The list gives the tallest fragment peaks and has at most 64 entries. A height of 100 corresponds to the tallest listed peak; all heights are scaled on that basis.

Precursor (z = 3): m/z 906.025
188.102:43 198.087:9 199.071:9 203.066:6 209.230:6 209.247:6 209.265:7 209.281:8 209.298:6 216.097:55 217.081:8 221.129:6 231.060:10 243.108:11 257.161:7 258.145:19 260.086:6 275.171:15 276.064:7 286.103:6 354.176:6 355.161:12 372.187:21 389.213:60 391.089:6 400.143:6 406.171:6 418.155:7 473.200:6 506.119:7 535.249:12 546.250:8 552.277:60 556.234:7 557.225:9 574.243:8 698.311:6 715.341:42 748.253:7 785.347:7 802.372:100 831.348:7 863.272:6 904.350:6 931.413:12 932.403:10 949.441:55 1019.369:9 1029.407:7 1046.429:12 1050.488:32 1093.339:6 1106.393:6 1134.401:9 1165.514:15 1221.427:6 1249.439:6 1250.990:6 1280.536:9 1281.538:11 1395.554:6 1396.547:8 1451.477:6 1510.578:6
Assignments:
y2	275.171
y3	389.213
y4	552.277
y5	715.341
y6	802.372
y7	949.441
y8	1050.488
y9	1165.514
y10	1280.536
y11	1395.554
y12	1510.578
y21++	1250.990
b2	216.097
b4	418.155
b6	574.243
b9	931.413
b10	1046.429
y2-H2O	257.161
y2-NH3	258.145
y3-NH3	372.187
y4-NH3	535.249
y6-NH3	785.347
y7-NH3	932.403
b2-H2O	198.087
b2-NH3	199.071
b3-NH3	286.103
b4-H2O	400.143
b6-H2O	556.234
b6-NH3	557.225
b10-NH3	1029.407
a2	188.102
a6	546.250
int(SN[Deamidated])	203.066
int(DT)	217.081
int(DD)	231.060
int(NQ)	243.108
int(SN[Deamidated]G)	260.086
int(DC[Carbamidomethyl])	276.064
int(DDC[Carbamidomethyl])	391.089
int(YNQ)	406.171
int(KNDD)	473.200
int(DDC[Carbamidomethyl]D)	506.119
y10 iso1	1281.538
y11 iso1	1396.547
Suggested sequence: NTSN[Deamidated]GVKNDDC[Carbamidomethyl]DDDDTFSYYNQK
Posterior probability: 0.98
Modifications: deamidation on N4 and carbamidomethylation on C11; Neutral mass: 2715.053 Da

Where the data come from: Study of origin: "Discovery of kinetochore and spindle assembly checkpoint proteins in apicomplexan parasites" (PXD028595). The sample analysed here came from Plasmodium berghei anka. MS/MS acquired on Q Exactive HF.